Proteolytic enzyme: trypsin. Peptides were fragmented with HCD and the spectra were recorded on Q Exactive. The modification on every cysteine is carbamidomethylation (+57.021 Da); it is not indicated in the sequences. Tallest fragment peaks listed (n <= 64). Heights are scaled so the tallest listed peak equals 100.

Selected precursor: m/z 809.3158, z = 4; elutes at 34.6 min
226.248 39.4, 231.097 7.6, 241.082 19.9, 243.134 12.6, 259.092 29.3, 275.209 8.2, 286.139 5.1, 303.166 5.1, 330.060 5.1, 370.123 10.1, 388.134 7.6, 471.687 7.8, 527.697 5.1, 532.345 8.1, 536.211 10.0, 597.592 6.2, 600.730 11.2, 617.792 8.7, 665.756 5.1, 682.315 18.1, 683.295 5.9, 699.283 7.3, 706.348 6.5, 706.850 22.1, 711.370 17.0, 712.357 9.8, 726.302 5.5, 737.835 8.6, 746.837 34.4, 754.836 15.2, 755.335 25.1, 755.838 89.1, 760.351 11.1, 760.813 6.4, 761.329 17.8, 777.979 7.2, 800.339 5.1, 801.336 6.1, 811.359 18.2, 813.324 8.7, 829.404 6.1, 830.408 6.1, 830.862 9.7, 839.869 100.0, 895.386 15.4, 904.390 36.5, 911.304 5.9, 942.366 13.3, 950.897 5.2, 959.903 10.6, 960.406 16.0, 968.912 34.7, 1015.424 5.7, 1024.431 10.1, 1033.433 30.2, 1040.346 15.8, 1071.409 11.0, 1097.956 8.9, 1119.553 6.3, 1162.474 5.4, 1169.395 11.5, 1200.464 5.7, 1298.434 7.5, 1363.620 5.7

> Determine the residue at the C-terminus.
K (lysine).

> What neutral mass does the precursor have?
Result 3233.234 Da; calc: (m/z − 1.00728) × 4.

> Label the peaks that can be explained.
y2 +KK 275.209; y4 +KE 532.345; y9 1119.553; y10²⁺ +D 617.792; y11 +E 1363.620; y11²⁺ 682.315; y12²⁺ +E 746.837; y13²⁺ +E 811.359; y14²⁺ +G 839.869; y15²⁺ +E 904.390; y16²⁺ +E 968.912; y17²⁺ +E 1033.433; y18²⁺ +E 1097.956; y19²⁺ +E 1162.474; b2 +IE 243.134; b7 911.304; b8 +E 1040.346; b9 +E 1169.395; b10 +E 1298.434; y12-H2O²⁺ 737.835; y14-H2O²⁺ 830.862; y15-H2O²⁺ 895.386; y16-H2O²⁺ 959.903; y16-NH3²⁺ 960.406; y17-H2O²⁺ 1024.431; b6-H3PO4 699.283; b8-H3PO4 942.366; b9-H3PO4 1071.409; b10-H3PO4 1200.464; int. EE-CO 231.097; int. EE-H2O 241.082; int. EE 259.092; int. EEE-H2O 370.123; int. EEE 388.134

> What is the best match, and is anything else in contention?
IEEES[Phospho]ENEEEEEGEEEDDDEEVKEKK [99%]